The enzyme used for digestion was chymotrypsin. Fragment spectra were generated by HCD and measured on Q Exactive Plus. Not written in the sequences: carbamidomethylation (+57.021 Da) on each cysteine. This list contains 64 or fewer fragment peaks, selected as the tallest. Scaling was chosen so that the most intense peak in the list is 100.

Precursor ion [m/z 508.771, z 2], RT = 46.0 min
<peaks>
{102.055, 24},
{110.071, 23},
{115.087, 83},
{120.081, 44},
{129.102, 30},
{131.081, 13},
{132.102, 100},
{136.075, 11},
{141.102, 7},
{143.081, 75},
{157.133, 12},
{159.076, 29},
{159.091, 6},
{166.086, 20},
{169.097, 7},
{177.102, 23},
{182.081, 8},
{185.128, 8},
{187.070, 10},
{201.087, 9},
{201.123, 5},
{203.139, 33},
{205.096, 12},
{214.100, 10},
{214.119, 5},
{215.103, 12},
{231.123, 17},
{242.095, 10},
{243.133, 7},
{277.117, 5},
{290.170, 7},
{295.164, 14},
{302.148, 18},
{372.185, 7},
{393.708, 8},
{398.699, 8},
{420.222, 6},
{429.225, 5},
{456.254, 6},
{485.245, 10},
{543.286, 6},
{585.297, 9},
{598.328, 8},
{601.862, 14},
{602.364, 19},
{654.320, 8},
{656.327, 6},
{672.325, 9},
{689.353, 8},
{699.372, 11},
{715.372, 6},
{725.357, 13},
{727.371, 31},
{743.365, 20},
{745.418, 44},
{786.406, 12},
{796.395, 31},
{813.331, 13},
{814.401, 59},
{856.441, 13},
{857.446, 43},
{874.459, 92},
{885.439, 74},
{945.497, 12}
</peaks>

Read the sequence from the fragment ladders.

The neutral mass of the precursor (m/z 508.771, 2+) is 1015.527 Da.

y ions in order from the C-terminus, measured from water plus a proton (19.018):
y1 132.102: +113.084 = L/I
y2 203.139: +71.037 = A
y3 290.170: +87.031 = S
y ion 745.418: +455.248 = an open gap
y ion 874.459: +129.041 = E
y ion 945.497: +71.038 = A
Delta mass, final y ion to intact peptide (MH+): 71.04 = A

In the b series, reading runs from the N-terminus and begins at a proton (1.007):
b2 143.081: +142.074 = perhaps A + A
b ion 485.245: +342.164 = a mass that would fit R + W
b ion 598.328: +113.083 = L/I
b ion 727.371: +129.043 = E
b ion 814.401: +87.030 = S
b ion 885.439: +71.038 = A
From: last b ion; to: whole peptide (MH+ - H2O); difference: 113.09 = L/I

The complement of y 745.418 lies 213.12 from b 485.245: a mass that would fit G + R, or N + V

These singly charged ions give only part of the sequence: AAE{213.12}LESAL. L is written for L/I.

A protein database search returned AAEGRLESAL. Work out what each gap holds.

213.12: GR, 213.123 by calculation
Whole peptide: calculated 1015.530 Da, measured 1015.527.

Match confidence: secure, 99%
Peak labels: 102.055 Imm-E | 115.087 a2+ | 131.081 internal SA-CO | 132.102 y1+ | 143.081 b2+ | 159.076 internal SA | 185.128 y2-H2O+ | 187.070 internal EG | 201.087 internal AE | 203.139 y2+ | 243.133 internal LE | 290.170 y3+ | 398.699 b8-H2O++ | 429.225 y8-NH3++ | 456.254 internal EGRL | 485.245 b5+ | 598.328 b6+ | 699.372 a7+ | 727.371 b7+ | 745.418 y7+ | 786.406 a8+ | 796.395 b8-H2O+ | 814.401 b8+ | 857.446 a9+ | 874.459 y8+ | 885.439 b9+ | 945.497 y9+